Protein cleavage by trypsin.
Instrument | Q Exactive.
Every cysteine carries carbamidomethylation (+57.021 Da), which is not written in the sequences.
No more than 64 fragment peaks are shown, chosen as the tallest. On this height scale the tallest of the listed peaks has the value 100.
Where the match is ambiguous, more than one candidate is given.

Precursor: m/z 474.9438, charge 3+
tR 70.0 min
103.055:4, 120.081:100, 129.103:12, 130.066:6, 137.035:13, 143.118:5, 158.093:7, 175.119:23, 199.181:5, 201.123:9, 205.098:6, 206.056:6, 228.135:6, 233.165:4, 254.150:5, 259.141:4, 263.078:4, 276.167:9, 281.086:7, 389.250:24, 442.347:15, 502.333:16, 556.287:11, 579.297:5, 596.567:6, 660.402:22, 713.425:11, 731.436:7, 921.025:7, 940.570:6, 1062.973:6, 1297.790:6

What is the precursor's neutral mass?
Taking the proton mass 1.00728 off the m/z and then multiplying by 3 gives 1421.810 Da.

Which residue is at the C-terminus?
It is arginine (R).

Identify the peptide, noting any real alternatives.
FGFIGGIAGTIITR [confident]

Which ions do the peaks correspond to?
120.081 immonium F, 158.093 y1-NH3, 175.119 y1, 205.098 b2, 228.135 internal IGG, 259.141 y2-NH3, 276.167 y2, 389.250 y3, 502.333 y4, 579.297 b6, 660.402 y6, 713.425 y7-H2O, 731.436 y7, 940.570 y10-H2O

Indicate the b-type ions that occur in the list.
b2 and b6.

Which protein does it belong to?
BMP family ABC transporter substrate-binding protein (FUT82_05920, A0AAE6IST1, Treponema phagedenis), residues 178 to 191 (shared; other genes: 1).

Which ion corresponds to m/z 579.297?
What appears at m/z 579.297 is b6, namely the first 6 residues (FGFIGG), charge 1+.

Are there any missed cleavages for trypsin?
No missed cleavages.